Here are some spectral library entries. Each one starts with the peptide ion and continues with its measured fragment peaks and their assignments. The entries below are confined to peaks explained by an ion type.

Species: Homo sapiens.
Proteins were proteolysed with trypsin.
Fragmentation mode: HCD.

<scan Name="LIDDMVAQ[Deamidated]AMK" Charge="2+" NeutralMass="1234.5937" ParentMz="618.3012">
<mz>129.1021 130.0861 143.1177 147.1125 171.1125 173.0919 199.1801 201.0865 201.1232 227.1750 229.1172 272.1252 278.1533 342.2002 344.1445 349.1907 362.1008 461.1683 478.2324 549.2687 648.3385 779.3798 894.4075 1009.4297 1122.5187 1123.5280</mz>
<i>0.257 0.129 0.067 0.229 0.072 0.057 1.000 0.061 0.201 0.203 0.111 0.072 0.102 0.085 0.052 0.191 0.180 0.113 0.121 0.241 0.158 0.113 0.140 0.599 0.075 0.078</i>
<ion>"y1-H2O" "y1-NH3" "int. VA-CO" "y1" "int. VA" "int. AQ[Deamidated]-CO" "a2" "int. AQ[Deamidated]" "int. ID-CO" "b2" "int. ID" "int. AQ[Deamidated]A" "y2" "b3" "int. IDD" "y3" "int. DDM" "int. DDMV" "y4" "y5" "y6" "y7" "y8" "y9" "y10" "y10 13C"</ion>
</scan>
Probability correct: 0.99

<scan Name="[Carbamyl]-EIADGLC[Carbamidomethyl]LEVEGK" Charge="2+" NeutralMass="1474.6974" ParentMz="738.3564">
<mz>129.1024 130.0861 133.0428 145.0609 147.1126 173.0558 185.1287 186.1233 187.0712 201.1236 204.1344 215.1393 229.1181 243.1341 244.0926 246.1271 258.1447 274.1217 286.1401 300.1562 315.1667 329.1817 331.1450 333.1771 339.1662 342.2024 357.1771 403.1648 432.2455 446.1705 502.2342 529.2258 543.2781 561.2880 674.3723 834.4039 947.4953 1004.5076 1119.5376 1190.5731</mz>
<i>0.167 0.052 0.055 0.264 0.071 1.000 0.046 0.064 0.051 0.047 0.431 0.113 0.074 0.105 0.117 0.086 0.059 0.127 0.680 0.154 0.233 0.047 0.105 0.249 0.063 0.120 0.255 0.273 0.225 0.072 0.058 0.118 0.073 0.246 0.149 0.282 0.086 0.188 0.228 0.240</i>
<ion>"y1-H2O" "y1-NH3" "immonium C(cam)" "a1" "y1" "b1" "int. IA" "y2-H2O" "int. AD" "int. EV-CO" "y2" "int. LE-CO" "int. EV" "int. LE" "int. ADG" "int. LC[Carbamidomethyl]-CO" "a2" "int. LC[Carbamidomethyl]" "b2" "int. IAD" "y3-H2O" "a3" "int. GLC[Carbamidomethyl]" "y3" "b3-H2O" "int. LEV" "b3" "int. C[Carbamidomethyl]LE" "y4" "int. DGLC[Carbamidomethyl]" "int. C[Carbamidomethyl]LEV" "b5" "y5-H2O" "y5" "y6" "y7" "y8" "y9" "y10" "y11"</ion>
</scan>
Probability correct: 0.99

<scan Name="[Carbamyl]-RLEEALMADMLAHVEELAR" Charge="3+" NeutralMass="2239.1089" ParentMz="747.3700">
<mz>175.1187 185.1283 187.0710 201.0864 201.1228 209.1036 215.1387 229.1154 237.1349 243.1329 318.1111 359.2383 427.2288 443.7268 462.7471 488.2812 571.2838 584.8071 617.3232 642.3182 716.3898 738.3829 741.7017 742.0332 755.4037 853.4505 886.4490 924.4879 1037.5702 1055.4775 1072.5071 1186.5145 1203.5477 1370.6366 1387.6729</mz>
<i>0.411 0.113 0.099 0.183 0.189 0.120 0.150 0.103 0.104 0.152 0.190 0.160 0.560 0.099 0.172 0.230 0.105 0.151 0.707 0.270 0.911 0.146 0.363 0.586 0.663 1.000 0.133 0.938 0.266 0.380 0.821 0.112 0.288 0.183 0.270</i>
<ion>"y1" "int. AL" "int. AD" "int. EA" "int. VE-CO" "int. AH" "int. LE-CO" "int. VE" "int. HV" "int. LE" "int. MAD" "y3" "y7 2+" "b7 2+" "y8 2+" "y4" "b4" "y10 2+" "y5" "b5" "y6" "b6-NH3" "precursor-NH3 3+" "precursor-NH3 3+ 13C" "b6" "y7" "b7" "y8" "y9" "b9-NH3" "b9" "b10-NH3" "b10" "b12-NH3" "b12"</ion>
</scan>
Probability correct: 0.99

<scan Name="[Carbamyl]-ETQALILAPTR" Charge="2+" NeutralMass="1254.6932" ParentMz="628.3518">
<mz>145.0606 173.0555 175.1187 199.1803 212.1021 227.1748 230.1130 256.0923 274.0998 301.1507 313.1869 356.1907 373.2188 384.1502 402.1615 427.2314 444.2558 455.1868 473.1982 557.3398 586.2814 670.4236 699.3666 783.5072 854.5445 982.6082</mz>
<i>0.095 0.344 0.315 0.073 0.091 0.066 0.260 0.137 0.075 0.215 0.066 0.239 0.482 0.353 0.248 0.088 0.881 0.148 1.000 0.939 0.284 0.921 0.076 0.751 0.629 0.097</i>
<ion>"a1" "b1" "y1" "int. LI-CO" "int. TQ-H2O" "int. LI" "int. TQ" "b2-H2O" "b2" "int. TQA" "int. QAL" "y3-NH3" "y3" "b3-H2O" "b3" "y4-NH3" "y4" "b4-H2O" "b4" "y5" "b5" "y6" "b6" "y7" "y8" "y9"</ion>
</scan>
Probability correct: 0.99

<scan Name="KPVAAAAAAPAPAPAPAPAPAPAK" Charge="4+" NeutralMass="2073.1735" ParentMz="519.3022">
<mz>129.1024 141.1024 147.1128 169.0972 240.1344 242.1501 266.1501 285.1559 297.1921 305.1899 315.2030 326.1951 337.1873 340.7083 376.2270 410.2398 424.7531 434.2404 460.2721 467.2978 481.2780 483.2931 494.2851 505.2773 508.7985 529.8040 538.3355 544.3170 554.3302 578.3304 592.8435 609.3728 613.8491 628.3621 651.3834 662.3749 680.4103 722.4205 751.4480 819.4741 890.5118 919.5389 987.5633 1058.6021 1087.6283 1155.6543</mz>
<i>0.075 0.314 0.029 0.645 0.065 0.052 0.119 0.028 0.026 0.108 0.179 0.623 0.747 0.236 0.135 0.433 0.121 0.046 0.079 0.041 0.041 0.431 0.305 0.554 0.083 0.037 0.131 0.148 0.076 0.390 0.075 0.402 0.059 0.109 1.000 0.279 0.763 0.099 0.672 0.394 0.063 0.223 0.252 0.030 0.104 0.045</i>
<ion>"y1-H2O" "int. AP-CO" "y1" "int. AP" "int. AAP" "y5 2+" "int. PAP" "int. AAAA" "y3-H2O" "b7 2+" "y3" "y7 2+" "int. APAP" "b8 2+" "b9 2+" "y9 2+" "b10 2+" "int. PAPAP" "b11 2+" "b5" "int. PVAAAA" "y5" "y11 2+" "int. PAPAPA" "b12 2+" "y12 2+" "b6" "b13 2+" "y6" "y13 2+" "b14 2+" "b7" "y14 2+" "b15 2+" "y7" "y15 2+" "b8" "y8" "b9" "y9" "y10" "b11" "y11" "y12" "b13" "y13"</ion>
</scan>
Probability correct: 0.99